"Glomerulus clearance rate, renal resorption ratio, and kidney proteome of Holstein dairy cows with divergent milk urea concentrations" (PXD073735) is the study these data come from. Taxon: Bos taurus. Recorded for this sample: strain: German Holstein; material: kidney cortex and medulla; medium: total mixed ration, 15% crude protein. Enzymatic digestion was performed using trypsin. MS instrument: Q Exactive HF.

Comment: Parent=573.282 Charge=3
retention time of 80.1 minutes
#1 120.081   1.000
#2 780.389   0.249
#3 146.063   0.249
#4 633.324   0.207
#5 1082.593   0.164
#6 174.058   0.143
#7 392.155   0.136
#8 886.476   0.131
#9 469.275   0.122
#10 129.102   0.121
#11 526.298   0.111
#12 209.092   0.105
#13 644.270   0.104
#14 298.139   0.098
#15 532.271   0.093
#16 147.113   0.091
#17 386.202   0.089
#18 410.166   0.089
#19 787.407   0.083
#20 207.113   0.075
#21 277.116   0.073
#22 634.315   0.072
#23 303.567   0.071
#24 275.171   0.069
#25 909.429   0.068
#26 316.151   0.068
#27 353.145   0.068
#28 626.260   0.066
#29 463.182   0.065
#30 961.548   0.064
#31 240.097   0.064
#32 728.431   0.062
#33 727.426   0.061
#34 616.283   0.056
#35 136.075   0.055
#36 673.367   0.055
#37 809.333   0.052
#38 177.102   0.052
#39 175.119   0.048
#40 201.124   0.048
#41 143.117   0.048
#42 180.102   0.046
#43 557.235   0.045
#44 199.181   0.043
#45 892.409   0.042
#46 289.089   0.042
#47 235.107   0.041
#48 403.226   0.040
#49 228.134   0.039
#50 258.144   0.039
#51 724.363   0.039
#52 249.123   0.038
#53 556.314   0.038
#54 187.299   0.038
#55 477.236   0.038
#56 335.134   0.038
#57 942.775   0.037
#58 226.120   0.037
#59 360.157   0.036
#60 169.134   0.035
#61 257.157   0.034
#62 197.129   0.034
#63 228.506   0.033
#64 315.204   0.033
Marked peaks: y1 +K at 147.113, y3 +PA at 315.204, y5 +PG at 469.275, y6 +G at 526.298, y7 +F at 673.367, y8 +N at 787.407, y9 +V at 886.476, y11 +PV at 1082.593, b1 +[Acetyl]-M at 174.058, b2 +D at 289.089, y1-H2O at 129.102, y2-NH3 at 201.124, a1 at 146.063, int(PV-CO) at 169.134, int(PV) at 197.129, int(GPA) at 226.120, int(DSL-H2O) at 298.139, int(DSL) at 316.151, int(DSLM[Oxidation]) at 463.182, imm. F at 120.081
Peptide: [Acetyl]-MDSLM[Oxidation]PVVNFGPGPAK - 0.98
Modified residues: acetylation on the N-terminus and oxidation on M5; Calculated mass: 1716.8215 Da; Share of listed intensity explained: 48%; Cleavages seen: 10 of 15; Source protein: Phosphoserine aminotransferase (PSAT1, A0A3S5ZPF7); Position in protein: 69-84; Species: Bos taurus; Order not shown by the fragments: S3-M5, P6-V7, P12-G13, P14-A15